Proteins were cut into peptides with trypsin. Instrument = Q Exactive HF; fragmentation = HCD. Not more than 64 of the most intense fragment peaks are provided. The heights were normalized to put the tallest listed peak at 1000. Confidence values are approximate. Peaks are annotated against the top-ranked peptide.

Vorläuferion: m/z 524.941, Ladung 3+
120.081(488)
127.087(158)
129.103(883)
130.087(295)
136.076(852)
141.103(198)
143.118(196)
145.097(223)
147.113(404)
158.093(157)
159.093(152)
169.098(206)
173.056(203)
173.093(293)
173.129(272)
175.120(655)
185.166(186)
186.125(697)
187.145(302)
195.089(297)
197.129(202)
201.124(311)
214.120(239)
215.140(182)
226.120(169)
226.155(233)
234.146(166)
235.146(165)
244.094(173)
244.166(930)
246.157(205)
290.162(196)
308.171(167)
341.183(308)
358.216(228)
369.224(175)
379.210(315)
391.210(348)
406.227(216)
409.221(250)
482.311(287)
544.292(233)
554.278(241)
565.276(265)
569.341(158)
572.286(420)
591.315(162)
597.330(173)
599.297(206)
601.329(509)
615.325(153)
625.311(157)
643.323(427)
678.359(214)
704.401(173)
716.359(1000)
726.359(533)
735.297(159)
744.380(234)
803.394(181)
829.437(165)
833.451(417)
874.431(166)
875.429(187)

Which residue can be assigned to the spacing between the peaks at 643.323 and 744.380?
The residue matching the gap of 101.057 is threonine (T), residue mass 101.048.

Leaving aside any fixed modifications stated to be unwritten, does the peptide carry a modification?
Negative.

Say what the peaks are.
129.10 is y1-H2O | 130.09 is y1-NH3 | 136.08 is imm. Y | 145.10 is int AT-CO | 147.11 is y1 | 173.06 is int DG | 173.09 is int AT | 186.13 is int VN-CO | 187.15 is int LT-CO | 195.09 is b2 | 197.13 is int LT-H2O | 214.12 is int VN | 215.14 is int LT | 226.16 is y2-H2O | 244.17 is y2 | 290.16 is b3-H2O | 308.17 is b3 | 341.18 is y3-NH3 | 358.22 is y3 | 391.21 is b4-H2O | 409.22 is b4 | 544.29 is a5 | 554.28 is b5-H2O | 572.29 is b5 | 599.30 is b12-H2O++ | 601.33 is y6 | 615.33 is a6 | 625.31 is b6-H2O | 643.32 is b6 | 716.36 is y7 | 726.36 is b7-H2O | 744.38 is b7 | 829.44 is y8

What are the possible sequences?
HGLTYATIDGSVNPK [confident]

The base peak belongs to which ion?
Assignment for m/z 716.359: y7, i.e. the last 7 residues (DGSVNPK), charge 1+.

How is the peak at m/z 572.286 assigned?
Peak at m/z 572.286, assigned b5: the first 5 residues (HGLTY), charge 1+.